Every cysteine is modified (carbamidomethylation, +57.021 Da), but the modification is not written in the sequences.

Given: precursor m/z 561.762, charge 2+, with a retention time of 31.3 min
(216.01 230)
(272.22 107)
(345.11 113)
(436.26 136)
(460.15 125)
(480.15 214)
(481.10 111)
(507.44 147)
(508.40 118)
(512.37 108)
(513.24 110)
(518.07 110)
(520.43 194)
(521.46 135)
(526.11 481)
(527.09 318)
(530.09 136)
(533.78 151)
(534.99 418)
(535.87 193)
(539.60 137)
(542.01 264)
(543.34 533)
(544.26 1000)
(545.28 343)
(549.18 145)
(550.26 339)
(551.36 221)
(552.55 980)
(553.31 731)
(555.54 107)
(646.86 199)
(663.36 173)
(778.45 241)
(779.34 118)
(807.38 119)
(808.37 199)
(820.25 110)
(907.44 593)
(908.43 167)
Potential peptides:
  SQEDINFNR (high)
Mods: none; Monoisotopic mass: 1121.5102 Da; Bond coverage: 5 of 8; Order not fixed by the main ion series: S1-Q2, F7-R9
Labelled peaks:
m/z 216.01: b2
m/z 272.22: y2-NH3
m/z 345.11: b3
m/z 436.26: y3
m/z 460.15: b4
m/z 550.26: y4
m/z 552.55: precursor-H2O^2
m/z 663.36: y5
m/z 778.45: y6
m/z 779.34: y6 iso1
m/z 907.44: y7
m/z 908.43: y7 iso1

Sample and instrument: The proteins were cleaved with trypsin. Peptides were fragmented with CID. Fragment m/z values are accurate only to about 0.5.